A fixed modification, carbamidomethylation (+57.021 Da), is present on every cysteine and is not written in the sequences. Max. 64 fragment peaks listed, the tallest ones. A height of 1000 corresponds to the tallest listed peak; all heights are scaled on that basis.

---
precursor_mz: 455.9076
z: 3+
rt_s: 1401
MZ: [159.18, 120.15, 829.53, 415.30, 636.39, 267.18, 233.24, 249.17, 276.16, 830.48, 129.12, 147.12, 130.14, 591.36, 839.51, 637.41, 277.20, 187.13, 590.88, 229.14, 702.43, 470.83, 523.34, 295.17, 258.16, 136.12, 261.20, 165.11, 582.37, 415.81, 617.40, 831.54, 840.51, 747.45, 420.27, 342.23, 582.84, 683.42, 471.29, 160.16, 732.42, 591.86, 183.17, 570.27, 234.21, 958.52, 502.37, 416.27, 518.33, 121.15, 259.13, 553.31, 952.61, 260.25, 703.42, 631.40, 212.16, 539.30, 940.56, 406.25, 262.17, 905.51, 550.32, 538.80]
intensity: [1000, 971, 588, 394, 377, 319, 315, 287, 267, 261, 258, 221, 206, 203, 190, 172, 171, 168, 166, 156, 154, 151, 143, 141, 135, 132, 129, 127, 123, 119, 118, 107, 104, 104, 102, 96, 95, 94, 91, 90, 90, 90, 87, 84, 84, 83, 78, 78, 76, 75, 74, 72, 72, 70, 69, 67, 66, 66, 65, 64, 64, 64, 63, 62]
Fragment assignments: 147.12 [y1 +K]; 502.37 [y4 +NKL]; 617.40 [y5 +D]; 732.42 [y6 +D]; 829.53 [y7 +P]; 415.30 [y7^2]; 958.52 [y8 +E]; 553.31 [y9^2 +F]; 261.20 [b2 +IF]; 129.12 [y1-H2O]; 406.25 [y7-H2O^2]; 940.56 [y8-H2O]; 233.24 [a2]; 120.15 [imm F]; 830.48 [y7 iso1]
Best hit: IFFEPDDNKLK
Confidence: 99%
Close rivals: none close
Theoretical neutral mass: 1364.6976 Da; Precursor mass error: +2.5 ppm; Explained intensity: 34%; Protein's organism: Nitrosopumilus maritimus; Residues the ladder does not order: I1-F2, N8-L10

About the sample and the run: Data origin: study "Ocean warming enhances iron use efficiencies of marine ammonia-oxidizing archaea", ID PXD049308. The sample under study is from Nitrosopumilus maritimus SCM1. Sample details: strain: SCM1; material: whole cells; medium: trace metal clean medium with 1 mM ammonia. Proteins were digested with trypsin. Measurements were performed with Orbitrap Fusion as the instrument. Low-resolution MS/MS; allow 0.5 m/z on fragment masses.